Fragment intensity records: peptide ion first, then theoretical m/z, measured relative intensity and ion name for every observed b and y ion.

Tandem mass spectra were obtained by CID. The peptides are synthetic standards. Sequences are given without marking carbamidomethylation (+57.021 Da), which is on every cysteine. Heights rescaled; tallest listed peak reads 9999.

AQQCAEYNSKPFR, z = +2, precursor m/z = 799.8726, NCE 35
322.187 ... 612 = y2
328.162 ... 848 = b3
419.240 ... 9999 = y3
456.240 ... 187 = y7 2+
488.192 ... 566 = b4
520.762 ... 248 = y8 2+
547.335 ... 2571 = y4
556.280 ... 463 = y9 2+
559.229 ... 644 = b5
634.367 ... 3159 = y5
636.296 ... 1698 = y10 2+
639.283 ... 213 = b11 2+
688.272 ... 1074 = b6
700.325 ... 4694 = y11 2+
748.410 ... 3862 = y6
764.354 ... 2910 = y12 2+
851.335 ... 1343 = b7
911.473 ... 6103 = y7
965.378 ... 494 = b8
1040.516 ... 4018 = y8
1052.410 ... 1810 = b9
1111.553 ... 3039 = y9
1180.505 ... 1806 = b10
1271.584 ... 3120 = y10
1277.558 ... 217 = b11
1399.642 ... 2192 = y11
1424.626 ... 289 = b12

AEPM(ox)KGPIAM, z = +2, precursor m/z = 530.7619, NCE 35
150.058 ... 20 = y1
201.087 ... 231 = b2
221.095 ... 396 = y2
287.139 ... 10 = b5 2+
298.140 ... 27 = b3
334.180 ... 32 = y3
364.176 ... 2 = b7 2+
382.196 ... 28 = y7 2+
420.718 ... 97 = b8 2+
430.722 ... 9999 = y8 2+
431.232 ... 9999 = y4
445.175 ... 93 = b4
456.236 ... 1121 = b9 2+
488.254 ... 68 = y5
495.243 ... 84 = y9 2+
573.270 ... 35 = b5
616.349 ... 49 = y6
630.292 ... 62 = b6
727.344 ... 17 = b7
763.384 ... 65 = y7
840.428 ... 832 = b8
860.437 ... 665 = y8
911.466 ... 103 = b9
989.479 ... 3 = y9

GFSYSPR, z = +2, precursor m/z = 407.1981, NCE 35
175.119 ... 63 = y1
205.097 ... 3513 = b2
272.172 ... 379 = y2
292.129 ... 1479 = b3
305.153 ... 476 = y5 2+
359.204 ... 1994 = y3
378.687 ... 237 = y6 2+
455.193 ... 738 = b4
522.267 ... 2276 = y4
542.225 ... 215 = b5
609.299 ... 9999 = y5
639.277 ... 33 = b6

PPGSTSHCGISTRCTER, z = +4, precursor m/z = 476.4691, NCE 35
152.584 ... 5 = y2 2+
175.119 ... 183 = y1
195.113 ... 46 = b2
203.108 ... 22 = y3 2+
241.119 ... 8 = y5 3+
252.134 ... 26 = b3
283.124 ... 29 = y4 2+
303.812 ... 32 = y7 3+
304.162 ... 32 = y2
332.656 ... 441 = b7 2+
341.506 ... 189 = y8 3+
361.174 ... 52 = y5 2+
405.209 ... 41 = y3
411.698 ... 164 = y6 2+
412.671 ... 485 = b8 2+
413.857 ... 313 = y10 3+
440.214 ... 315 = b5
441.182 ... 301 = b9 2+
446.879 ... 78 = b13 3+
455.214 ... 785 = y7 2+
459.543 ... 762 = y11 3+
488.554 ... 129 = y12 3+
497.724 ... 63 = b10 2+
500.222 ... 80 = b14 3+
511.756 ... 287 = y8 2+
522.237 ... 132 = y13 3+
527.246 ... 295 = b6
533.905 ... 51 = b15 3+
540.267 ... 1490 = y9 2+
541.240 ... 1121 = b11 2+
551.247 ... 421 = y14 3+
565.240 ... 161 = y4
570.255 ... 1656 = y15 3+
576.919 ... 543 = b16 3+
591.764 ... 160 = b12 2+
602.605 ... 9999 = y16 3+
620.282 ... 3296 = y10 2+
664.305 ... 402 = b7
688.812 ... 399 = y11 2+
721.341 ... 12 = y5
732.328 ... 355 = y12 2+
782.851 ... 174 = y13 2+
800.354 ... 16 = b15 2+
822.389 ... 10 = y6
826.367 ... 242 = y14 2+
854.878 ... 324 = y15 2+
881.357 ... 8 = b9
994.441 ... 2 = b10

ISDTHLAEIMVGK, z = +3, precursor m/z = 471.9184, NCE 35
147.113 ... 98 = y1
152.105 ... 6 = y3 2+
201.123 ... 3933 = b2
204.134 ... 941 = y2
217.625 ... 189 = y4 2+
274.167 ... 363 = y5 2+
277.632 ... 434 = b5 2+
303.203 ... 1341 = y3
316.150 ... 624 = b3
334.174 ... 1152 = b6 2+
338.689 ... 133 = y6 2+
369.693 ... 1175 = b7 2+
374.207 ... 155 = y7 2+
417.198 ... 73 = b4
430.749 ... 1271 = y8 2+
434.214 ... 3891 = b8 2+
434.243 ... 3891 = y4
490.756 ... 656 = b9 2+
499.279 ... 2448 = y9 2+
547.327 ... 2247 = y5
549.802 ... 9999 = y10 2+
554.257 ... 2590 = b5
556.276 ... 610 = b10 2+
634.321 ... 138 = b12 2+
667.341 ... 370 = b6
676.370 ... 3176 = y6
738.378 ... 416 = b7
747.407 ... 3974 = y7
860.491 ... 1269 = y8
867.421 ... 1377 = b8
980.505 ... 345 = b9
997.550 ... 131 = y9
1098.598 ... 285 = y10
1111.545 ... 90 = b10